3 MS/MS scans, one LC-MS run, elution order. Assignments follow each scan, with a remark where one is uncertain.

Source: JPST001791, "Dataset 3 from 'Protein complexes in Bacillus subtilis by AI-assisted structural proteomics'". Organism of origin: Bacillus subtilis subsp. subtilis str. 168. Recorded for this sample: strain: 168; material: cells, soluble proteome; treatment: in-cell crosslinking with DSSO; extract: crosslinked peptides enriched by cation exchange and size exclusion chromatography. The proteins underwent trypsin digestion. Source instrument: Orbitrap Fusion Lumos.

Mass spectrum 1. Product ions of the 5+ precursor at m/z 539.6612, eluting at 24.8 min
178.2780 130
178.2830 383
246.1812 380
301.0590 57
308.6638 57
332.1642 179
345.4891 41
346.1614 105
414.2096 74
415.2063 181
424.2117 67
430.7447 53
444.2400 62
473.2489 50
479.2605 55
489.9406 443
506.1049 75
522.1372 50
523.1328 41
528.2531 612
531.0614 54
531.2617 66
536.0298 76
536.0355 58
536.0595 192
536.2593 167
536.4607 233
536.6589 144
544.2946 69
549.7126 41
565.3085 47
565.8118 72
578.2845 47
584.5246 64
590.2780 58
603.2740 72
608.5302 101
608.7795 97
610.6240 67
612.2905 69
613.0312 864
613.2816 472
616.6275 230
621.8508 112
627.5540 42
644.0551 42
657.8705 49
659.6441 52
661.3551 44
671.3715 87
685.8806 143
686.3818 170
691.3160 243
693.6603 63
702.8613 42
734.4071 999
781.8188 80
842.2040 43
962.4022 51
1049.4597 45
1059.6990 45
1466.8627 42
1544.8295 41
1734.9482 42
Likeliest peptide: HLIDHGTLPERNFSDDEKNDDVK, 0.45
Labelled peaks: y2 +VK 246.1812, y5 +NDD 590.2780, y7^2 +EK 424.2117, y15^3 603.2740, y18^3 +GTL 693.6603, b4 479.2605, b5^2 +H 308.6638, b8^2 +GTL 444.2400, b15^3 578.2845, b16^3 +D 616.6275, b17^3 +E 659.6441, y7-18^2 415.2063, precursor-18^5 536.0595, precursor-17^5 536.2593, precursor-17^5 iso1 536.4607, precursor-17^5 iso2 536.6589

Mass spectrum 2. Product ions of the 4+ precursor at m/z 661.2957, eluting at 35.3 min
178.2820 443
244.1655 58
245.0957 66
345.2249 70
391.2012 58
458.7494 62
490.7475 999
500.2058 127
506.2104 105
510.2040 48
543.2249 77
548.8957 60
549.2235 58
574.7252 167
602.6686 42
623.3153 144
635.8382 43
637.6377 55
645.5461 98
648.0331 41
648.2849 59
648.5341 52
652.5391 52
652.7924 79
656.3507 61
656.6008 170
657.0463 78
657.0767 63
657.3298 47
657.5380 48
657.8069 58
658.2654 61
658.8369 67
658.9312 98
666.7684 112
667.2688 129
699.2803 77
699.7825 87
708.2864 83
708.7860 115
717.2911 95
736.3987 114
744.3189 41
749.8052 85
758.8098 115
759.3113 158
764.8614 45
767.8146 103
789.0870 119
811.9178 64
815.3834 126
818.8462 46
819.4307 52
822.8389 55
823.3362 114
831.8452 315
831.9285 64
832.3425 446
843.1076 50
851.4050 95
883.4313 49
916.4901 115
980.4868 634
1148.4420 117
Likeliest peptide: RYGHNEM[Oxidation]DEPSTTQPM[Oxidation]LYDAVR, 0.90
Labelled peaks: y3 +AVR 345.2249, y5 +YD 623.3153, y6 +L 736.3987, y7 +M[Oxidation] 883.4313, y8 +P 980.4868, y8^2 490.7475, b8^2 510.2040, b9 +E 1148.4420, b9^2 574.7252, b11^2 +PS 666.7684, b12^2 +T 717.2911, b13^2 +T 767.8146, b14^2 +Q 831.8452, y7-64 819.4307, y8-64 916.4901, y8-64^2 458.7494, b12-18^2 708.2864, b13-18^2 758.8098, b14-18^2 822.8389, b14-17^2 823.3362, int PM[Oxidation] 245.0957, b11^2 iso1 667.2688, b12-18^2 iso1 708.7860, b13-18^2 iso1 759.3113, b14^2 iso1 832.3425

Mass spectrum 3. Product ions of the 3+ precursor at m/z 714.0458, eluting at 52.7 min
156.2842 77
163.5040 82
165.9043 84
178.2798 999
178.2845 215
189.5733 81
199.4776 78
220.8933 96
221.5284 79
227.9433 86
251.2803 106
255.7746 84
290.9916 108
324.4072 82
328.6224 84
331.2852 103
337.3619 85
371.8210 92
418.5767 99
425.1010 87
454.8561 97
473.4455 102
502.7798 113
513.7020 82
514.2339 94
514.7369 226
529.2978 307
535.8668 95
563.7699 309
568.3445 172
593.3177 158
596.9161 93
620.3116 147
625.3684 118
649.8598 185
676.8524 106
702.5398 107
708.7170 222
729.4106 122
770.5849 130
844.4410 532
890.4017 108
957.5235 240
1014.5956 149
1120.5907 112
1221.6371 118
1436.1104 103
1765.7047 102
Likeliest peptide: M[Oxidation]RQETLDHVLLYGPPGLGK, 0.90
Labelled peaks: y6 568.3445, y7 +G 625.3684, y10 +LLY 1014.5956, b7 890.4017, b8^2 +H 514.2339, b9^2 +V 563.7699, b10^2 +L 620.3116, b11^2 +L 676.8524
Likely co-fragmented peptide: ATKHEQILTYIDSLPVGEK, 3+, precursor 714.72. Ions: y5 529.2978, y7 729.4106, y8 844.4410, y9 957.5235, y10 1120.5907, y11 1221.6371